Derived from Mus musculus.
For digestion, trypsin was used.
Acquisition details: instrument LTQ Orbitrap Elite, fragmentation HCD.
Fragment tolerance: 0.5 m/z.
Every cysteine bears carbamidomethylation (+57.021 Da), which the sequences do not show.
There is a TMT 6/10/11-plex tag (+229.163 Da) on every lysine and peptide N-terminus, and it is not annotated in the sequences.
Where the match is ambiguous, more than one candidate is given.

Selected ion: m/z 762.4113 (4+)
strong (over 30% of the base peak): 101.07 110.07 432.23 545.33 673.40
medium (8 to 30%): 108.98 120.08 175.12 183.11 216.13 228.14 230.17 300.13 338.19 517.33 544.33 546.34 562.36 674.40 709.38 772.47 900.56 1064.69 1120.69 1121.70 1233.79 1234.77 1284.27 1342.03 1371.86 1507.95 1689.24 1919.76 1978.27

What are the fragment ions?
H immonium (110.07) | y_1 (175.12) | y_2 (338.19) | b_2 (432.23) | a_3 (517.33) | b_3 (545.33) | b_3 iso1 (546.34) | b_4 (673.40) | b_4 iso1 (674.40) | y_5 (709.38) | b_5 (772.47) | b_6 (900.56) | y_9 (1120.69) | y_9 iso1 (1121.70) | y_10 (1233.79) | y_10 iso1 (1234.77) | y_12 (1507.95)

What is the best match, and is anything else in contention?
DSLQVQVQGNQIHHLGQLLLEEYR
Confidence in the match: 99%

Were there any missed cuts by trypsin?
No missed cleavages.